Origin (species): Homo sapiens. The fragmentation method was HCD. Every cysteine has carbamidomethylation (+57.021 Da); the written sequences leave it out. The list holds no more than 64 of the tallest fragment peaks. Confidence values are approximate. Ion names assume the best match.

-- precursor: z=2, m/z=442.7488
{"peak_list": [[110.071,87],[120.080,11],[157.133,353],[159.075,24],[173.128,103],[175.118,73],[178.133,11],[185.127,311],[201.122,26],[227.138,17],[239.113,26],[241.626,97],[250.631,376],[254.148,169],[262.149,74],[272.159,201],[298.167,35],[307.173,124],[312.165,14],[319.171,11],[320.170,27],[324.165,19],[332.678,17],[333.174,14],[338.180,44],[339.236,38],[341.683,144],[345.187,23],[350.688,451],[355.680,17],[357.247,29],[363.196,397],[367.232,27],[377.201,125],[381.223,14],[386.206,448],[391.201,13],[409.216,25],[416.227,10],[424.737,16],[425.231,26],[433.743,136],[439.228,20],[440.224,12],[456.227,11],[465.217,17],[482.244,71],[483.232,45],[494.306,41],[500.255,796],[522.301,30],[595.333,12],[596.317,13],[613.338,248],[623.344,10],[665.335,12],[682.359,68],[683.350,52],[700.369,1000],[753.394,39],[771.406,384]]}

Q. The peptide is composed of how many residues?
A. 8 residues in total.

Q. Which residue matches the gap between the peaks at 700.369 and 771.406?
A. Here the gap is 71.037, a match for alanine (A) with its residue mass of 71.037.

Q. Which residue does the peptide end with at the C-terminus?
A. Arginine, symbol R.

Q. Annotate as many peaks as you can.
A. y1 at 175.118, y2 at 262.149, y3 at 363.196, y4 at 500.255, y4^2 at 250.631, y5 at 613.338, y5^2 at 307.173, y6 at 700.369, y6^2 at 350.688, y7 at 771.406, y7^2 at 386.206, b2 at 185.127, b3 at 272.159, b5 at 522.301, b6 at 623.344, y3-H2O at 345.187, y4-H2O at 482.244, y4-NH3 at 483.232, y4-H2O^2 at 241.626, y5-H2O at 595.333, y5-NH3 at 596.317, y5-H2O^2 at 298.167, y6-H2O at 682.359, y6-H2O^2 at 341.683, y7-H2O at 753.394, y7-H2O^2 at 377.201, b3-H2O at 254.148, b4-H2O at 367.232, a2 at 157.133, a5 at 494.306, prec-H2O^2 at 433.743, int AS at 159.075, int SL-CO at 173.128, int SL at 201.122, int HT at 239.113, int SLH-H2O at 320.170, int SLH at 338.180, int ASLH at 409.216, int SLHT at 439.228, H immonium at 110.071

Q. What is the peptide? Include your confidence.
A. LASLHTSR, probability 0.99

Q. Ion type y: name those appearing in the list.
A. y1, y2, y3, y4, y5, y6 and y7.

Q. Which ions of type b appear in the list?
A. b2, b3, b5 and b6.

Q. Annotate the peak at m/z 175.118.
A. The peak at m/z 175.118 belongs to y1, i.e. the last residue (R), charge 1+.